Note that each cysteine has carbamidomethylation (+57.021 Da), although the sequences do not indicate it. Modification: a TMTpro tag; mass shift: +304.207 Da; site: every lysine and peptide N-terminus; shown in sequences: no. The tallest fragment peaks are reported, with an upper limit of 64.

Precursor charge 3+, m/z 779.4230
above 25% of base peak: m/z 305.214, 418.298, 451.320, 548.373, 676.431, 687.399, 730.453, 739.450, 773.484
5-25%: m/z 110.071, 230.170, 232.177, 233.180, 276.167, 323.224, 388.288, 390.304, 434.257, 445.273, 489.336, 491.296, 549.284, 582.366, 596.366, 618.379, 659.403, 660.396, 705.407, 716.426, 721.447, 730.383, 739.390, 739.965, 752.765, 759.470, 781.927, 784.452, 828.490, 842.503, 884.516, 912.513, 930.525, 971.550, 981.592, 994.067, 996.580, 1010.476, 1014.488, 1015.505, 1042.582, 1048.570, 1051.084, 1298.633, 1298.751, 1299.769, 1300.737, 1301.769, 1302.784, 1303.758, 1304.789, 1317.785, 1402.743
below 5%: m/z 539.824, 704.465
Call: EDKPIQCT(ph)PQK
Est. probability: 0.99
Formula: C80[13C]21H170N19[15N]6O32PS
Calculated mass: 2335.2429 Da
Share of listed intensity explained: 22%
Bonds covered: 8 of 10
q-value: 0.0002
Source protein: Terminal uridylyltransferase 7 (TUT7, Q5VYS8)
Location: 1407-1417
Organism: Homo sapiens
Observed mass: 2335.247 Da
Residues whose order the peaks leave open: C7-T8, P9-Q10
Ions assigned: 305.214 is tag ion, 434.257 is b_1, 451.320 is y_1, 491.296 is b_3++, 539.824 is b_4++, 549.284 is b_2, 596.366 is b_5++, 659.403 is y_3-NH3, 660.396 is b_6++, 676.431 is y_3, 759.470 is y_4-H3PO4, 781.927 is b_8-H3PO4++, 981.592 is b_3, 1301.769 is b_6-H2O

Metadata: The sample was sourced from Homo sapiens. The sample: strain: HEC-50B; material: cells; time: 12 days culture; extract: phosphopeptides (Fe-NTA enrichment); mixed conditions: wild type and MAPK14 knockout, 2D monolayer and 3D spheroid; fraction: 4. Proteolytic enzyme: trypsin. Precursors were fragmented using HCD; instrument: Orbitrap Exploris 480.